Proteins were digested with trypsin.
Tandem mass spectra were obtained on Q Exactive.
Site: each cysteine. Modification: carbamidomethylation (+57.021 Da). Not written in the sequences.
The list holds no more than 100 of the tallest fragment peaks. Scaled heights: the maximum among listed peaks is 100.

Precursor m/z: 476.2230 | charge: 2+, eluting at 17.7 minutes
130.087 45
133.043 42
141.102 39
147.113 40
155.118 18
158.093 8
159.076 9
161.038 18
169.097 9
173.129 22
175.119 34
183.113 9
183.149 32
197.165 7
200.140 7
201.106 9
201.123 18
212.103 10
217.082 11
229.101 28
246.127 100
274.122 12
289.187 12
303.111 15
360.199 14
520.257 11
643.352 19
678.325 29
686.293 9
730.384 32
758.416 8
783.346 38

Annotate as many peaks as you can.
147.113 is y1 +K, 289.187 is y3 +AA, 520.257 is y5 +AC, 678.325 is y7 +SA, 274.122 is b2 +CL, 130.087 is y1-17, 200.140 is y2-18, 201.123 is y2-17, 133.043 is a1, 246.127 is a2, 159.076 is internal SA, 303.111 is internal AAC

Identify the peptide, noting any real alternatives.
CLSAACAAK
Confidence: 0.95
Runners-up: none